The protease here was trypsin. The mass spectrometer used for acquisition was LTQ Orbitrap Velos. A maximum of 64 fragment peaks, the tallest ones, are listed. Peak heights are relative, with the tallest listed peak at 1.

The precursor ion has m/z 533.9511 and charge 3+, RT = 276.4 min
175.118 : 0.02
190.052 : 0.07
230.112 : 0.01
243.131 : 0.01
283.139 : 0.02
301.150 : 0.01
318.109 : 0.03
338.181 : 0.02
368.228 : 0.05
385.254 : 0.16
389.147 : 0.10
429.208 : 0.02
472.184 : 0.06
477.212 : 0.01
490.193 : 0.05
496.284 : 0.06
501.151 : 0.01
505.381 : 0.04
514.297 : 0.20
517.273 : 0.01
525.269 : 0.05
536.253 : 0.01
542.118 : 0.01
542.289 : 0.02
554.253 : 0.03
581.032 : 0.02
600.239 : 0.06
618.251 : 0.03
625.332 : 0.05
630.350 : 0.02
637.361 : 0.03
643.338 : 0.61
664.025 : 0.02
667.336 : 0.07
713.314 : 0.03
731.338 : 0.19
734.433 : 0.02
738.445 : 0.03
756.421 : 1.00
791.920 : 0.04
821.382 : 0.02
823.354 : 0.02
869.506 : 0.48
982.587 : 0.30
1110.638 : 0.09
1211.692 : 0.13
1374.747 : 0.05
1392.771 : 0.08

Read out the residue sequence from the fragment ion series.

With m/z 533.9511 and charge 3+, the precursor has a neutral mass of 1598.831 Da.

y-ion series, C-terminus onward, starting at 19.018 (water plus a proton):
y1 175.118: +156.100 = R
y3 385.254: +210.136 = a gap (could be L/I + P, in either order)
y4 514.297: +129.043 = E
y5 643.338: +129.041 = E
y6 756.421: +113.083 = L/I
y7 869.506: +113.085 = L/I
y8 982.587: +113.081 = L/I
y9 1110.638: +128.051 = Q
y10 1211.692: +101.054 = T
MH+ minus the last y ion: 388.15 = an open gap

We read the b series from the N-terminus, starting from a proton (1.007):
b1 190.052: +189.045 = M(+15.99) with the terminal +42.01
b2 318.109: +128.057 = Q
b3 389.147: +71.038 = A
b4 490.193: +101.046 = T
b5 618.251: +128.058 = Q
b6 731.338: +113.087 = L/I

These singly charged ions give only part of the sequence: (+42.01)-M(+15.99)QATQLLLEE<210.136>R. L = Leu or Ile.

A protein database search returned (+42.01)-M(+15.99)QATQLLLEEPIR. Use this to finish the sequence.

210.136: PI, 210.137 by calculation
Total: 1598.834 Da calculated, 1598.831 Da from the precursor.

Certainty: 99%
Interpreted peaks:
* 175.118 = y1
* 385.254 = y3
* 514.297 = y4
* 643.338 = y5
* 756.421 = y6
* 869.506 = y7
* 982.587 = y8
* 1110.638 = y9
* 1211.692 = y10
* 190.052 = b1
* 318.109 = b2
* 389.147 = b3
* 490.193 = b4
* 618.251 = b5
* 731.338 = b6
* 368.228 = y3-NH3
* 496.284 = y4-H2O
* 625.332 = y5-H2O
* 1392.771 = y12-H2O
* 472.184 = b4-H2O
* 554.253 = b5-CH4SO
* 600.239 = b5-H2O
* 667.336 = b6-CH4SO
* 230.112 = internal-TQ
* 243.131 = internal-LE
* 283.139 = internal-QAT-H2O
* 301.150 = internal-QAT
* 429.208 = internal-QATQ